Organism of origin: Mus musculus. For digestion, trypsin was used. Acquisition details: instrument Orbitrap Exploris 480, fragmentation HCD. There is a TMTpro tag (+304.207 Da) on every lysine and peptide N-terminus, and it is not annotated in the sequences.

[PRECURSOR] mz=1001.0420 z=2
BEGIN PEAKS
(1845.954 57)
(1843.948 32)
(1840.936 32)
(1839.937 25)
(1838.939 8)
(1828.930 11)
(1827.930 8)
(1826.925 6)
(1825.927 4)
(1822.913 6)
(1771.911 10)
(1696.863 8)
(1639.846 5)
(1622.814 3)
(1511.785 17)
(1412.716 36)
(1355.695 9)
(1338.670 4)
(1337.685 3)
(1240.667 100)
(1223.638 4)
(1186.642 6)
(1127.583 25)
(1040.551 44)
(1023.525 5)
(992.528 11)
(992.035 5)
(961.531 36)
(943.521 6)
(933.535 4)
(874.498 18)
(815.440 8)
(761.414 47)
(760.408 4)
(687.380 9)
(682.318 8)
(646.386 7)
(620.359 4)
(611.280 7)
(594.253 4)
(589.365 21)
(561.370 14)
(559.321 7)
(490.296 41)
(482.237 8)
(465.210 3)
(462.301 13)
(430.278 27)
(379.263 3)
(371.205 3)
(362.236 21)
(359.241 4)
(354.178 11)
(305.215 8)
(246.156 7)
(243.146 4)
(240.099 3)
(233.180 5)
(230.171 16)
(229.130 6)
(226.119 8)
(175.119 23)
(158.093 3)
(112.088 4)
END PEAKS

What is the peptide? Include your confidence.
GQVGDLSPQQQEALAR
Estimated probability: 0.99

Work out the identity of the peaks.
112.088: immonium R-17, 158.093: y1-17, 175.119: y1, 226.119: internal-PQ, 229.130: y2-17, 246.156: y2, 305.215: intact tag, 354.178: internal-PQQ, 359.241: y3, 362.236: b1, 430.278: y4, 462.301: a2, 482.237: internal-PQQQ, 490.296: b2, 559.321: y5, 561.370: a3, 589.365: b3, 611.280: internal-PQQQE, 646.386: b4, 682.318: internal-PQQQEA, 687.380: y6, 761.414: b5, 815.440: y7, 874.498: b6, 933.535: a7, 943.521: b7-18, 961.531: b7, 992.035: parent-18(2+), 992.528: parent-17(2+), 1023.525: y9-17, 1040.551: y9, 1127.583: y10, 1186.642: b9, 1223.638: y11-17, 1240.667: y11, 1337.685: y12-18, 1338.670: y12-17, 1355.695: y12, 1412.716: y13, 1511.785: y14, 1622.814: y15-17, 1639.846: y15

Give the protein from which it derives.
SEC14-like protein 4 (Sec14l4, Q8R0F9), residues 3 to 18.

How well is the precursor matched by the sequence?
Theory gives m/z 1001.0379; the error is then +4.1 ppm.